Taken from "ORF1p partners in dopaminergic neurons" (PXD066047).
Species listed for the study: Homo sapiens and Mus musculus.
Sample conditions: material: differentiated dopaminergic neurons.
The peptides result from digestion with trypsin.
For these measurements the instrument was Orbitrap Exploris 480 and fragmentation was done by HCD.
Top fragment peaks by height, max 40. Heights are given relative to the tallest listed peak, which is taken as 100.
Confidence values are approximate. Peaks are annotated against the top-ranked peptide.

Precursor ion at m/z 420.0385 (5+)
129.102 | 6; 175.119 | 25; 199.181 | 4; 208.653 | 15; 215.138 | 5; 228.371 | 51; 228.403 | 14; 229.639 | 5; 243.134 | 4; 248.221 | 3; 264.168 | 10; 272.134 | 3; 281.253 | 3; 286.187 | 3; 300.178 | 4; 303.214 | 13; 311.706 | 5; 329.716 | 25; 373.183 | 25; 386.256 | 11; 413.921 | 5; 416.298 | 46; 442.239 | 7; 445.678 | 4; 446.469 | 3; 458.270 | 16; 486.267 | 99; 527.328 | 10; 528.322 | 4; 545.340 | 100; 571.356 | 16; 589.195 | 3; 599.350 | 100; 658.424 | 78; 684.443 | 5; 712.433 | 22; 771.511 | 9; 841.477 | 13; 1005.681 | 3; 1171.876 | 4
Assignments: y1+ (175.119), y3++ (208.653), int. TI (215.138), int. IQ[+0.9840] (243.134), y5++ (329.716), y6++ (386.256), y3+ (416.298), y4-H2O+ (527.328), y4+ (545.340), y5+ (658.424), y6+ (771.511)
Top hit: ENDAVTIQVLNQLIQ[+0.9840]KIR [more likely than not]